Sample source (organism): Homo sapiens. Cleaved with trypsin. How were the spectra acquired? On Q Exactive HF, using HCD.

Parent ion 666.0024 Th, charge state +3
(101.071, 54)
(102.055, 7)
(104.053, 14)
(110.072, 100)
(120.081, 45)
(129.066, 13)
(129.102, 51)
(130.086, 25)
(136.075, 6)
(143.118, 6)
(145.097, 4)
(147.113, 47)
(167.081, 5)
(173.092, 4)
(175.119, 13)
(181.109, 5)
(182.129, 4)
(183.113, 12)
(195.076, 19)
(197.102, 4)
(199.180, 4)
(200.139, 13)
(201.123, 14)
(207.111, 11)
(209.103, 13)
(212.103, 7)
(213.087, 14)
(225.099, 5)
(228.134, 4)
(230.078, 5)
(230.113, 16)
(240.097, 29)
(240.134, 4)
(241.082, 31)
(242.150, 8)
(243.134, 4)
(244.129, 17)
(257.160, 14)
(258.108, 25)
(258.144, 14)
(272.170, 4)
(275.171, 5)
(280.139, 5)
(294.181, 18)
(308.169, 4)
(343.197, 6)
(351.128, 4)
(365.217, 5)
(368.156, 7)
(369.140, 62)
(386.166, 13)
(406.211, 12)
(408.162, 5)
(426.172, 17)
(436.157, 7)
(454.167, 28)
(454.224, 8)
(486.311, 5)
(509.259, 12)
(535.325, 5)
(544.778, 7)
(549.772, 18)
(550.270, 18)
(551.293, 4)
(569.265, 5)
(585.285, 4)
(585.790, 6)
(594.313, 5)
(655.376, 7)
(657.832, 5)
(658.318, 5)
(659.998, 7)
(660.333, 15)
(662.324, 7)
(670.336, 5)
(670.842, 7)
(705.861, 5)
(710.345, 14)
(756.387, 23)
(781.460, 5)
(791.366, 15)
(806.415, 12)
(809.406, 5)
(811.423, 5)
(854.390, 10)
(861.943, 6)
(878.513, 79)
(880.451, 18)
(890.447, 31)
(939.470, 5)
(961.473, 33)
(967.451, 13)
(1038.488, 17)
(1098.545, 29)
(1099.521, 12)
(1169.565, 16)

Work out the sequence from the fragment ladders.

At charge 3+, a precursor m/z of 666.0024 gives a neutral mass of 1994.985 Da.

The y series goes from the C-terminus, and its starting value is water plus a proton (19.018):
y1 147.113: +128.095 = K
y2 275.171: +128.058 = Q
y3 406.211: +131.040 = M
y5 662.324: +256.113 = maybe Q + Q
y6 791.366: +129.042 = E
y7 890.447: +99.081 = V
y8 961.473: +71.026 = A
y9 1098.545: +137.072 = H
y10 1169.565: +71.020 = A
How far from the last y ion to MH+? 826.43 = an unresolved gap

The b ions, taken from the N-terminus, build up from a proton (1.007):
b2 258.108: +257.101 = a gap that may be A + W, or C(+57.02) + P, or E + Q (this step gives no order)
b3 386.166: +128.058 = Q

The complement of y 1169.565 lies 441.27 from b 386.166: an unresolved gap

These singly charged ions give only part of the sequence: [257.101 Da]Q[441.27 Da]AHAVE[256.113 Da]MQK.

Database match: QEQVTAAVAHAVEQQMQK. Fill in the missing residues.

257.101 Da is QE, whose residues add up to 257.101.
441.27 Da is VTAAV, whose residues add up to 441.259.
256.113 Da is QQ, whose residues add up to 256.117.
Its calculated mass is 1994.984 Da, and the precursor gives 1994.985.

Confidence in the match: 99%
Marked peaks: 101.071 [a1+], 102.055 [immonium E], 104.053 [immonium M], 110.072 [immonium H], 129.102 [y1-H2O+], 130.086 [y1-NH3+], 145.097 [int. TA-CO], 147.113 [y1+], 173.092 [int. TA], 181.109 [int. AH-CO], 183.113 [int. VT-H2O], 200.139 [int. QV-CO], 201.123 [int. VT], 209.103 [int. AH], 228.134 [int. QV], 230.113 [a2+], 240.097 [b2-H2O+], 241.082 [b2-NH3+], 242.150 [int. AAV], 244.129 [int. TAA], 257.160 [y2-H2O+], 258.108 [b2+], 258.144 [y2-NH3+], 275.171 [y2+], 280.139 [int. AHA], 308.169 [int. VAH], 343.197 [int. VTAA], 368.156 [b3-H2O+], 369.140 [b3-NH3+], 386.166 [b3+], 406.211 [y3+], 509.259 [b10-H2O++], 544.778 [b11-H2O++], 549.772 [y9++], 550.270 [y9++ isotope], 569.265 [b5-NH3+], 585.285 [y10++], 585.790 [y10++ isotope], 594.313 [b12-H2O++], 659.998 [prec-H2O+++], 660.333 [prec-NH3+++], 662.324 [y5+], 670.336 [y12++], 670.842 [y12++ isotope], 705.861 [y13++], 710.345 [b7-H2O+], 756.387 [y14++], 791.366 [y6+], 809.406 [b8-H2O+], 880.451 [b9-H2O+], 890.447 [y7+], 961.473 [y8+], 1098.545 [y9+], 1169.565 [y10+]